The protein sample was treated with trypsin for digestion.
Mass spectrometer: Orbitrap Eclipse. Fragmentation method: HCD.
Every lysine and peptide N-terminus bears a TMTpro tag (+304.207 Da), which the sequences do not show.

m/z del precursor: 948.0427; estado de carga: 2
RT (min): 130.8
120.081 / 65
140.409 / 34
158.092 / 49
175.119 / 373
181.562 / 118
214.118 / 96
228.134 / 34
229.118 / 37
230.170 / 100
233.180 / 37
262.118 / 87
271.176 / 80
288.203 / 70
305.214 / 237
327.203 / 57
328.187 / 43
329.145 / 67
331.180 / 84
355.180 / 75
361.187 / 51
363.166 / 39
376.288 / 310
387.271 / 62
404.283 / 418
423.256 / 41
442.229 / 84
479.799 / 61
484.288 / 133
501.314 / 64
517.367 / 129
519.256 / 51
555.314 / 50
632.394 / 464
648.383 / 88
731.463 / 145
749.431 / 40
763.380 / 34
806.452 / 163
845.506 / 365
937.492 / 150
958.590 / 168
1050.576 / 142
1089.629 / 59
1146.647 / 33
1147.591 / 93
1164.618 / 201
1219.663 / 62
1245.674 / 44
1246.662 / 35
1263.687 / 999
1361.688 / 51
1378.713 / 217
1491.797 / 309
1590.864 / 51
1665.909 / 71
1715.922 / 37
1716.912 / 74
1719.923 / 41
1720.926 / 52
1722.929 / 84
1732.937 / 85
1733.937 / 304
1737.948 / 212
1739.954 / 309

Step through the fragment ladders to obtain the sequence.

For the precursor at m/z 948.0427 in charge state 2+, the neutral mass is 1894.071 Da.

y ladder as read from the C-terminus, with water plus a proton (19.018) as the base:
y1 175.119: +156.101 = R
y2 288.203: +113.084 = L/I
y3 387.271: +99.068 = V
y4 501.314: +114.043 = N
y5 648.383: +147.069 = F
y6 749.431: +101.048 = T
y7 806.452: +57.021 = G
y8 937.492: +131.040 = M
y9 1050.576: +113.084 = L/I
y10 1164.618: +114.042 = N
y11 1263.687: +99.069 = V
y12 1378.713: +115.026 = D
y13 1491.797: +113.084 = L/I
MH+ minus the last y ion: 403.28 = V with the terminal +304.21

Series: b; read from: N-terminus; start: a proton (1.007):
b1 404.283: +403.276 = V with the terminal +304.21
b2 517.367: +113.084 = L/I
b3 632.394: +115.027 = D
b4 731.463: +99.069 = V
b5 845.506: +114.043 = N
b6 958.590: +113.084 = L/I
b7 1089.629: +131.039 = M
b8 1146.647: +57.018 = G

It matches VLDVNLMGTFNVIR, which is 1894.067 Da by calculation. Caveat: nothing in these steps tells L from I.

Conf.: 99%
Ion assignments:
- imm(F), 120.081
- y1-NH3, 158.092
- y1, 175.119
- internal VN, 214.118
- internal NL, 228.134
- internal LD, 229.118
- internal FN, 262.118
- y2-NH3, 271.176
- y2, 288.203
- whole tag, 305.214
- internal VNL, 327.203
- internal LDV, 328.187
- internal DVN, 329.145
- internal FNV, 361.187
- internal TFN, 363.166
- a1, 376.288
- y3, 387.271
- b1, 404.283
- internal LDVN, 442.229
- y4-NH3, 484.288
- y4, 501.314
- b2, 517.367
- b3, 632.394
- y5, 648.383
- b4, 731.463
- y6, 749.431
- y7, 806.452
- b5, 845.506
- y8, 937.492
- b6, 958.590
- y9, 1050.576
- b7, 1089.629
- b8, 1146.647
- y10-NH3, 1147.591
- y10, 1164.618
- y11-H2O, 1245.674
- y11-NH3, 1246.662
- y11, 1263.687
- y12-NH3, 1361.688
- y12, 1378.713
- y13, 1491.797
- b12-NH3, 1590.864